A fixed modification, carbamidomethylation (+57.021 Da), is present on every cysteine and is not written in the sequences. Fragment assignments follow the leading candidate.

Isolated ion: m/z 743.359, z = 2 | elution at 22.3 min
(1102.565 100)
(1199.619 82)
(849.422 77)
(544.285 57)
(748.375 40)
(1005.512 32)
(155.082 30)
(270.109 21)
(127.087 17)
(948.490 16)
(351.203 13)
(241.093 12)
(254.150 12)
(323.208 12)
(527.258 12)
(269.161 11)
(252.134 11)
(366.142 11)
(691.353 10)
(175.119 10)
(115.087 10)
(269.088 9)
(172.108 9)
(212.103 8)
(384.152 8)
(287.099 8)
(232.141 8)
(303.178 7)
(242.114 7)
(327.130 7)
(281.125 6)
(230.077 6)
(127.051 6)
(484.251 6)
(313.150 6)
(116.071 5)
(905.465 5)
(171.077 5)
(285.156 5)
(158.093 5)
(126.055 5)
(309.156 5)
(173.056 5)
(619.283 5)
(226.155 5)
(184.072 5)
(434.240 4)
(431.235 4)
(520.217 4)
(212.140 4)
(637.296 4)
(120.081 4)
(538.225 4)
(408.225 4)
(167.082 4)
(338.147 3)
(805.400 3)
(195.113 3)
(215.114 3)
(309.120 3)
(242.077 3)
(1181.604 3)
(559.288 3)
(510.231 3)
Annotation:
y1	175.119
y2	232.141
y3	303.178
y5	431.235
y6	544.285
y7	691.353
y8	748.375
y9	849.422
y10	948.490
y11	1005.512
y12	1102.565
y13	1199.619
b2	173.056
b3	230.077
b4	287.099
b5	384.152
b7	538.225
b8	637.296
y1-NH3	158.093
y2-NH3	215.114
y6-NH3	527.258
y13-H2O	1181.604
b4-H2O	269.088
b5-H2O	366.142
b7-H2O	520.217
b8-H2O	619.283
a7	510.231
internal GP-CO	127.087
internal GP	155.082
internal P(+15.99)G	171.077
internal PP	195.113
internal GGP	212.103
internal P(+15.99)GA	242.114
internal GPP	252.134
internal PGV	254.150
internal GGPP	309.156
internal P(+15.99)GAA	313.150
internal DGGP	327.130
internal PPGV	351.203
internal PGVTGF	559.288
Imm-F	120.081
Ranked matches:
1. GDGGPPGVTGFP(+15.99)GAAGR | 90%
Chemical formula: C63H96N20O22
Monoisotopic mass: 1484.7008 Da

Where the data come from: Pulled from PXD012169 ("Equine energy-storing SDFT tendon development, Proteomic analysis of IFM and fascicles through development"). Sample species: Equus caballus. Digestion was done with trypsin. Tandem mass spectra were obtained on Q Exactive.